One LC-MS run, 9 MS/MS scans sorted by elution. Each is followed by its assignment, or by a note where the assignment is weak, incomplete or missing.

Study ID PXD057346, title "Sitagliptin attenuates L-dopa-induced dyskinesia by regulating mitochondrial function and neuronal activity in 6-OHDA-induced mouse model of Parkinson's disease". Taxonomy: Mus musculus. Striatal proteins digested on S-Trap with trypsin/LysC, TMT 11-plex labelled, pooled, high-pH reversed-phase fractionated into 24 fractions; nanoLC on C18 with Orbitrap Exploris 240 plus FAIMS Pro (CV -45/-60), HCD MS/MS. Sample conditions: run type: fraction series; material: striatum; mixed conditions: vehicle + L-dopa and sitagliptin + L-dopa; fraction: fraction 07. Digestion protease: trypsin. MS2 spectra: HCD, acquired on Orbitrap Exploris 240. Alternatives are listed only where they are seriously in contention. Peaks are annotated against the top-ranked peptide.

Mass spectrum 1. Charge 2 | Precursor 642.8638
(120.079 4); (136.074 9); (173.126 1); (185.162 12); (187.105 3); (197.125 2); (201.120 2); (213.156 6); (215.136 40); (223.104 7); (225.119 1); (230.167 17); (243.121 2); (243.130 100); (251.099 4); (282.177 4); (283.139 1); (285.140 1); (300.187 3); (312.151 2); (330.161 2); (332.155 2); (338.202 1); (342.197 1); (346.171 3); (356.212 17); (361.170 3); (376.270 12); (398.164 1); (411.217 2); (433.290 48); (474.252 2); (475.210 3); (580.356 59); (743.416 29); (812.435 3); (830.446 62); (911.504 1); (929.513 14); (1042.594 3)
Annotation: F immonium 120.08, Y immonium 136.07, internal LV-CO 185.16, internal VS 187.11, internal LV 213.16, a2 215.14, internal SY-CO 223.10, b2-H2O 225.12, whole tag 230.17, b2 243.13, internal SY 251.10, internal LVS-H2O 282.18, internal LVS 300.19, b3-H2O 338.20, internal ELV 342.20, b3 356.21, y1 376.27, internal SYF 398.16, y2 433.29, y3 580.36, y4 743.42, y5-H2O 812.44, y5 830.45, y6-H2O 911.50, y6 929.51, y7 1042.59
Sequence: LELVSYFGK(+229.16)
Match confidence: 99%
Other contenders: none close
Elemental formula: C59[13C]4H98N11[15N]O16 | Share of listed intensity explained: 94% | Neutral mass: 1283.713 Da | Residues the ladder does not order: L1-E2

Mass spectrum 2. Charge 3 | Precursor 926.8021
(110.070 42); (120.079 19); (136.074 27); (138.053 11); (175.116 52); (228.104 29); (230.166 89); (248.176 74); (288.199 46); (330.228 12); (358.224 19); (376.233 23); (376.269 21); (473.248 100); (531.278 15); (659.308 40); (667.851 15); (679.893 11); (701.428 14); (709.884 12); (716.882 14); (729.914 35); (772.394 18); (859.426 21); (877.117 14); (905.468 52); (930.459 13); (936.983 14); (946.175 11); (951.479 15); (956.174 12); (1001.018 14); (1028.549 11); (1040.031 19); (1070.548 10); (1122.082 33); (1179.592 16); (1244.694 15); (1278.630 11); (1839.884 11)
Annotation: y1 175.12, whole tag 230.17, y2 288.20, a1 330.23, b1 358.22, b2 473.25, y4 531.28, b4 659.31, y10 2+ 729.91, b5 772.39, b6 859.43, parent-CH4SO 3+ 905.47, b7 930.46, y14-H2O 2+ 951.48, y8 1244.69
Sequence: (+229.16)-QN(+0.98)ADISAM(+15.99)QDTINK(+229.16)LENELR
Match confidence: 98%
Other contenders: none close
Elemental formula: C110[13C]8H198N30[15N]2O42S | Share of listed intensity explained: 53% | Neutral mass: 2777.384 Da | Residues the ladder does not order: A3-D4, M8-D10, T11-I12, N13-E16, N17-E18

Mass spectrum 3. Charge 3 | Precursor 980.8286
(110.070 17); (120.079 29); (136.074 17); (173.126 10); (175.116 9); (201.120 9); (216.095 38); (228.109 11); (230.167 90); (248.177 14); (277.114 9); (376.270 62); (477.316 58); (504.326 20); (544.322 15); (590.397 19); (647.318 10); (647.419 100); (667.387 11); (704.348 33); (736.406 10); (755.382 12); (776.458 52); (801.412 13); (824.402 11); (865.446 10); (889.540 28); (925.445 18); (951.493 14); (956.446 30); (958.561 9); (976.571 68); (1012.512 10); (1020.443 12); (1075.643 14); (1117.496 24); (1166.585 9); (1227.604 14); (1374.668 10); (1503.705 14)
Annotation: H immonium 110.07, whole tag 230.17, y1 376.27, y2 504.33, b3 544.32, b4 704.35, b9 1117.50
Sequence: (+229.16)-NSLC(+57.02)PSGGN(+0.98)ILTPLLQQDC(+57.02)HQK(+229.16) isolated at M+1
Match confidence: 85%
Other contenders: none close
Elemental formula: C119[13C]8H209N33[15N]2O40S2 | Share of listed intensity explained: 27% | Neutral mass: 2939.464 Da (M+1 peak) | Residues the ladder does not order: N1-L3, P5-N9, I10-H20

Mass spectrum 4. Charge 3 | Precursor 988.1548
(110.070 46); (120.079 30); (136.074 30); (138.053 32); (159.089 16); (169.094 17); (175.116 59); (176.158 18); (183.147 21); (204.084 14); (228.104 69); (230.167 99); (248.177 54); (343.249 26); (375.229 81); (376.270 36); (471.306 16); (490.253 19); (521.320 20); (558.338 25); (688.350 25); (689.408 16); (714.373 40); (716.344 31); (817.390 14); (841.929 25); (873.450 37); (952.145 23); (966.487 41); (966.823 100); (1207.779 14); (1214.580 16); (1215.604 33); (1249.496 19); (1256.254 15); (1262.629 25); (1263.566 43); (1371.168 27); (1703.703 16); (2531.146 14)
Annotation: W immonium 159.09, y1 175.12, whole tag 230.17, b1 343.25, y3 375.23, b2 471.31, y4 490.25, b3 558.34, y6 716.34, y7 817.39, b5 873.45, parent-CH4SO 3+ 966.49, parent-CH4SO 3+ isotope 966.82, b8 1215.60
Sequence: (+229.16)-LQSWENLDQTM(+15.99)GLNLRTPEDLSR isolated at M+1
Match confidence: 80%
Other contenders: (+229.16)-LQSWENLDQTM(+15.99)GLN(+0.98)LRTPEDLSR (prob. 5%)
Neutral mass: 2961.443 Da (M+1 peak)

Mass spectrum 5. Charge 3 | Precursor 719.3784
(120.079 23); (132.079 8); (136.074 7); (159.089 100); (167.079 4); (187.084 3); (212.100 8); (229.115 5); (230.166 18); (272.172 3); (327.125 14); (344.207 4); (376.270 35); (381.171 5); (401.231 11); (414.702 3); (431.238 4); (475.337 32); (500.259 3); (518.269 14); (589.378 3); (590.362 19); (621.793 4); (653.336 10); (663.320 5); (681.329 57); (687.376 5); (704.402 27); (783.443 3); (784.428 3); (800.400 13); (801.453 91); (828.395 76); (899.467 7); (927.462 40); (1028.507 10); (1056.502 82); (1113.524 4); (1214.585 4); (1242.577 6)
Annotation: F immonium 120.08, Y immonium 136.07, W immonium 159.09, internal PN 212.10, internal VE 229.12, whole tag 230.17, internal PNN(+0.98) 327.13, b1 344.21, y1 376.27, y5 2+ 401.23, b2 431.24, y2 475.34, b3-H2O 500.26, b3 518.27, y3 590.36, a4 653.34, b4-H2O 663.32, b4 681.33, y4-NH3 687.38, y4 704.40, y5-NH3 784.43, a5 800.40, y5 801.45, b5 828.40, a6 899.47, b6 927.46, a7 1028.51, b7 1056.50, a8 1214.59, b8 1242.58
Sequence: (+229.16)-NSSYFVEWIPNN(+0.98)VK(+229.16)
Match confidence: 90%
Other contenders: (+229.16)-NSSYFVEWIPN(+0.98)NVK(+229.16) (prob. 10%)
Elemental formula: C95[13C]8H152N20[15N]2O28 | Share of listed intensity explained: 95% | Neutral mass: 2155.113 Da | Residues the ladder does not order: none

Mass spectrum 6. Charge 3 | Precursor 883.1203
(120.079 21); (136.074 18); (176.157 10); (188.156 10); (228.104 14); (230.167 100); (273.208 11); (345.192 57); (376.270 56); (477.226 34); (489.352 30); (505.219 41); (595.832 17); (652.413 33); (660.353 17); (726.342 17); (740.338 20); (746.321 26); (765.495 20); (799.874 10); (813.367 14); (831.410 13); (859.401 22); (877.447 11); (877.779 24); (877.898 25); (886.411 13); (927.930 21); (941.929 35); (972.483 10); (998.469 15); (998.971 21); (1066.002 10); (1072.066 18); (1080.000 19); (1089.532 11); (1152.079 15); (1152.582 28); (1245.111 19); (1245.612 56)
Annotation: F immonium 120.08, Y immonium 136.07, whole tag 230.17, b1 345.19, y1 376.27, a2 477.23, y2 489.35, b2 505.22, y3 652.41, y8 2+ 660.35, b5 746.32, y4 765.50, a6 831.41, b6 859.40, parent-NH3 3+ 877.45, parent-NH3 3+ isotope 877.78, b7 972.48, y16 2+ 1072.07, y17 2+ 1152.08, y17 2+ isotope 1152.58
Sequence: (+229.16)-DC(+57.02)PSGILNLEEFQQLYIK(+229.16) and a sodium ion in place of a proton (+21.982 Da), position not fixed by the fragments
Match confidence: 90%
Other contenders: none close
Neutral mass: 2646.339 Da

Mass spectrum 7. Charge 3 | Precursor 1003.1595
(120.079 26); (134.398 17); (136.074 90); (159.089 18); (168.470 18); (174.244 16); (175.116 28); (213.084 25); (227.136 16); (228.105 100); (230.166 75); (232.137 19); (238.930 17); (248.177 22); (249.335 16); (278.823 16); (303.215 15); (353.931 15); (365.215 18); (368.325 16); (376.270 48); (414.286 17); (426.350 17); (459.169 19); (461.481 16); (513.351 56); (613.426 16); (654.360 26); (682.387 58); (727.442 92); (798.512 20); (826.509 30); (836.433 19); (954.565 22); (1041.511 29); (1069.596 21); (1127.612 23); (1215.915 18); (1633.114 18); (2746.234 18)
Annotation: Y immonium 136.07, W immonium 159.09, y1 175.12, whole tag 230.17, y2 232.14, b2 414.29, b3 513.35, y6 682.39, b5 727.44, a6 798.51, b6 826.51, b7 954.57, b8 1069.60
Sequence: (+229.16)-ALVVDVQN(+0.98)GYLYWTDWGDHSLIGR
Match confidence: 90%
Other contenders: none close
Elemental formula: C136[13C]4H204N33[15N]O40 | Share of listed intensity explained: 47% | Neutral mass: 3006.457 Da | Residues the ladder does not order: A1-L2, V4-D5, G9-D18, H19-I22

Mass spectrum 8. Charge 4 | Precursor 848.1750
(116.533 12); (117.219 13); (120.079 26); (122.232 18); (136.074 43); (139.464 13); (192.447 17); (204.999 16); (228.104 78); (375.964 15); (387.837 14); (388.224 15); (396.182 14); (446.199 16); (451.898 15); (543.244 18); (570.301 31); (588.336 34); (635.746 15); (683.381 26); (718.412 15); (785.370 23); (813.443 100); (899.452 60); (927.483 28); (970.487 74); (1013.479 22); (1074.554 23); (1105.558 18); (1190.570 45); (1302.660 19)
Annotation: F immonium 120.08, Y immonium 136.07, y4 388.22, internal PPSN 396.18, internal PSNF 446.20, internal PPSNF 543.24, b3 570.30, y6 588.34, b4 683.38, y8 813.44, b6 899.45, y9 927.48, b7 970.49, y10 1074.55, b9 1190.57, y12 1302.66
Sequence: (+229.16)-PQDLTDAYGPPSNFLEIDIFNPQTVGVGR
Match confidence: 90%
Other contenders: none close
Elemental formula: C150[13C]4H234N37[15N]O48 | Share of listed intensity explained: 65% | Neutral mass: 3388.671 Da | Residues the ladder does not order: P1-D3, T5-D6, Y8-G9, P10-I17, D18-I19, P22-Q23, T24-V25, G26-R29

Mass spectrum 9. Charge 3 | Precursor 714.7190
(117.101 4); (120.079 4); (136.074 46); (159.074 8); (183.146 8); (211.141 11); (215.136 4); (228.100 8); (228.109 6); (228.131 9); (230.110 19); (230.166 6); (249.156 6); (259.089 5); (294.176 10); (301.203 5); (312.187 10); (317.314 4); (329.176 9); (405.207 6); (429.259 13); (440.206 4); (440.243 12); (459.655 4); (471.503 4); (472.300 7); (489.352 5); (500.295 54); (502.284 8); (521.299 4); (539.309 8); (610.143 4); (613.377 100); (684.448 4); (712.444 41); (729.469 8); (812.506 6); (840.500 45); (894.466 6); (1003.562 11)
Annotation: Y immonium 136.07, y2 159.07, internal PL-CO 183.15, internal PL 211.14, internal LT 215.14, internal VQ 228.13, y3 230.11, whole tag 230.17, internal EE 259.09, internal PLT-H2O 294.18, b1 301.20, internal PLT 312.19, y4 329.18, internal QYL 405.21, b2 429.26, y5-NH3 440.21, internal PLTQ 440.24, a3 472.30, b3 500.30, internal PLTQV 539.31, b4 613.38, a5 684.45, b5 712.44, a6 812.51, b6 840.50, b7 1003.56
Sequence: (+229.16)-AQALVQYLEEPLTQVAAS(-18.01)
Match confidence: 80%
Other contenders: none close
Neutral mass: 2141.135 Da